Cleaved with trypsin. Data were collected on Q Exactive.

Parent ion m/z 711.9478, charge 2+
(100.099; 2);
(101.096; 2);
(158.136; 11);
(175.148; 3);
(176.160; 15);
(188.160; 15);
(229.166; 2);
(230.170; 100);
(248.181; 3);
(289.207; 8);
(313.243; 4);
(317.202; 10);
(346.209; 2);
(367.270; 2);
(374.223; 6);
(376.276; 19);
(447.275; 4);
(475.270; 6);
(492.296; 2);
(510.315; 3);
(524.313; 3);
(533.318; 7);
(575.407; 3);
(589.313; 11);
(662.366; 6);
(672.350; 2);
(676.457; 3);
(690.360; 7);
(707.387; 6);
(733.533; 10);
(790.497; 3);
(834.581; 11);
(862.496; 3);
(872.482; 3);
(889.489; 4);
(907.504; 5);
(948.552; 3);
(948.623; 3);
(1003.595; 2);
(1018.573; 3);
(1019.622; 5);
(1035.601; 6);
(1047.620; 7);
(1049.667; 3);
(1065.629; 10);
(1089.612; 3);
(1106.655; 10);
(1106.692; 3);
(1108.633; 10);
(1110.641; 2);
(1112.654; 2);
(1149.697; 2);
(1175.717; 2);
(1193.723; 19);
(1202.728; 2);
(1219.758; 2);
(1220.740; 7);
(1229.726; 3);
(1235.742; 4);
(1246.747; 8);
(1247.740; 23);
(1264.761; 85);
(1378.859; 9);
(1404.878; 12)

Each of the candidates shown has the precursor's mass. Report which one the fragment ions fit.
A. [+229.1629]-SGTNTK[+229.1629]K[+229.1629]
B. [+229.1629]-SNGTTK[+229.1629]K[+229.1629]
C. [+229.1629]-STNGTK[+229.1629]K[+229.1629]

A
Matching b and y ions: 13 for A, 9 for B and 9 for C.

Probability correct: 99%
Fragment ions: intact tag at 230.170; a1 at 289.207; b1 at 317.202; b2 at 374.223; y1 at 376.276; a3 at 447.275; b3 at 475.270; b6++ at 524.313; b4 at 589.313; a5 at 662.366; b5-H2O at 672.350; b5 at 690.360; y2 at 733.533; y3 at 834.581; y4 at 948.623; a6 at 1019.622; b6 at 1047.620; y5 at 1049.667; y6 at 1106.692